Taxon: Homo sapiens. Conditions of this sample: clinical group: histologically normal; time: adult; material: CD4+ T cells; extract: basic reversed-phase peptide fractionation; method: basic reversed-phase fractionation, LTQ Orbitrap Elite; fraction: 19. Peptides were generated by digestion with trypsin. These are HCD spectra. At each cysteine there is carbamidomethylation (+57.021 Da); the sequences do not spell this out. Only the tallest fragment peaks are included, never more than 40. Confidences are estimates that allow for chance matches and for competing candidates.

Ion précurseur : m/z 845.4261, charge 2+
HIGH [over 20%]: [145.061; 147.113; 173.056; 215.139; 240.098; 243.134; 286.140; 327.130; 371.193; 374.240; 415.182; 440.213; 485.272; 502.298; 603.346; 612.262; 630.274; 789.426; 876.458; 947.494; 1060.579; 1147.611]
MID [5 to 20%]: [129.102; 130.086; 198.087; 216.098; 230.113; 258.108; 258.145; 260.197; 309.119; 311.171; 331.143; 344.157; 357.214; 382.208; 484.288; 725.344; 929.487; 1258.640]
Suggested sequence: (+43.01)-ELEQSLASWTQNLK - very strong, 99%
PTMs: carbamylation on the N-terminus
Precursor error: +0.4 ppm
Bond coverage: 13 of 13
Protein's organism: Homo sapiens
Neutral mass: 1688.838 Da
Order not shown by the fragments: none
Peak annotations: 129.10 is y1-H2O+, 130.09 is y1-NH3+, 145.06 is a1+, 147.11 is y1+, 173.06 is b1+, 198.09 is internal QS-H2O, 215.14 is internal LE-CO, 216.10 is internal QS, 230.11 is internal TQ, 240.10 is internal EQ-H2O, 243.13 is internal LE, 258.11 is internal EQ, 258.15 is a2+, 260.20 is y2+, 286.14 is b2+, 344.16 is internal TQN, 357.21 is y3-NH3+, 371.19 is internal LEQ, 374.24 is y3+, 415.18 is b3+, 484.29 is y4-H2O+, 485.27 is y4-NH3+, 502.30 is y4+, 603.35 is y5+, 612.26 is b5-H2O+, 630.27 is b5+, 725.34 is b6-H2O+, 789.43 is y6+, 876.46 is y7+, 929.49 is y8-H2O+, 947.49 is y8+, 1060.58 is y9+, 1147.61 is y10+, 1258.64 is y11-NH3+